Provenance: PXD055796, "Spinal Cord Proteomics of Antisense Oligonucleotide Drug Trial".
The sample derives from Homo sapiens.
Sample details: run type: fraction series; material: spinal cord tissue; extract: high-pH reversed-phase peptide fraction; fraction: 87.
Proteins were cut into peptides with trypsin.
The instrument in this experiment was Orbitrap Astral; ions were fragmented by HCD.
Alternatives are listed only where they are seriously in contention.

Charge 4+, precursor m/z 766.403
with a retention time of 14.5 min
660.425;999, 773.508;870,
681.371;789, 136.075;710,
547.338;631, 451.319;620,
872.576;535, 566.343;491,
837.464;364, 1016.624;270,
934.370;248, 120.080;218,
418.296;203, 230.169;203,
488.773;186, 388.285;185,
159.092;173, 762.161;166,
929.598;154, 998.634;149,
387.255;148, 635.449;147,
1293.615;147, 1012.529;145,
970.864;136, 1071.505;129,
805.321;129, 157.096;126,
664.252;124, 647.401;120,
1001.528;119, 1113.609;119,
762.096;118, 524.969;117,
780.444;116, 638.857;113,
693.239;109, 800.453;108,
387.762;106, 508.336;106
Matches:
  (+304.21)-LELLVGSPASC(+57.02)M(+15.99)ELELYGVDDK(+304.21) (prob. 99%)
PTMs: a TMTpro tag on the N-terminus, carbamidomethylation on C11, oxidation on M12 and a TMTpro tag on K22
Chemical formula: C122[13C]14H222N26[15N]4O44S2
Intensity explained: 66%
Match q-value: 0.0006
Order taken from the database: P8-E15, L16-Y17
Fragment annotation: 451.319 y1; 566.343 y2; 681.371 y3; 780.444 y4; 837.464 y5; 1113.609 y7; 418.296 b1; 547.338 b2; 660.425 b3; 773.508 b4; 872.576 b5; 929.598 b6; 1016.624 b7; 157.096 int(VG); 136.075 imm. Y